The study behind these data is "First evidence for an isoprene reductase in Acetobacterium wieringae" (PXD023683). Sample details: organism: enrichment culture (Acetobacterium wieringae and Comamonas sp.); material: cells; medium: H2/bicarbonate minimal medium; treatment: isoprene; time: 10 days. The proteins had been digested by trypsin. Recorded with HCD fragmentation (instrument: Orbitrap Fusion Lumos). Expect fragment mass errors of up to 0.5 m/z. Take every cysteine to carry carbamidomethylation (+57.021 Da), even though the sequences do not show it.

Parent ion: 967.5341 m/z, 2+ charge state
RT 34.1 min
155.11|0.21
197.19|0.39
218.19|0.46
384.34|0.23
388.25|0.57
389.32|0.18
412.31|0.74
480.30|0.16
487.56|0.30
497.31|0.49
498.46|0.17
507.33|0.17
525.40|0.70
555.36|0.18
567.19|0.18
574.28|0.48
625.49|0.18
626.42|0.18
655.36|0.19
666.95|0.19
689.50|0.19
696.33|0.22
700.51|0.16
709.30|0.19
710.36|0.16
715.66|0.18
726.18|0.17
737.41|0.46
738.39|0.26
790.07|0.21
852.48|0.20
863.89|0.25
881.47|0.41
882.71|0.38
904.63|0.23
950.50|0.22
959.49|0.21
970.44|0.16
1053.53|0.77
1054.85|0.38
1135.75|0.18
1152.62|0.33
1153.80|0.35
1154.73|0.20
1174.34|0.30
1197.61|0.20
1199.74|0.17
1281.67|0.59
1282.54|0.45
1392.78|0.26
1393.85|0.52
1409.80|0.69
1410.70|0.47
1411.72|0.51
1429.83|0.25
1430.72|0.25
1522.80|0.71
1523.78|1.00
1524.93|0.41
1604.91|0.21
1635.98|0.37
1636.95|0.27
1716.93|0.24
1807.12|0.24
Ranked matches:
#1 KVAIIQEVSNDYSVGLAK: very strong, 99%
Mods: none
Precursor error: +0.8 ppm
Intensity explained: 53%
Bonds covered: 11 of 17
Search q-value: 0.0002
Observed mass: 1933.054 Da
Interpreted peaks: 218.19 = y_2 | 388.25 = y_4 | 574.28 = y_6 | 737.41 = y_7 | 852.48 = y_8 | 1053.53 = y_10 | 1152.62 = y_11 | 1281.67 = y_12 | 1409.80 = y_13 | 1522.80 = y_14 | 1635.98 = y_15 | 412.31 = b_4 | 525.40 = b_5 | 881.47 = b_8 | 1197.61 = b_11 | 1716.93 = b_16 | 1392.78 = y_13-NH3 | 696.33 = y_13-H2O++ | 507.33 = b_5-H2O | 950.50 = b_9-H2O | 1429.83 = b_13-H2O | 384.34 = a_4 | 625.49 = a_6 | 389.32 = y_4 isotope | 738.39 = y_7 isotope | 1282.54 = y_12 isotope | 1410.70 = y_13 isotope | 1636.95 = y_15 isotope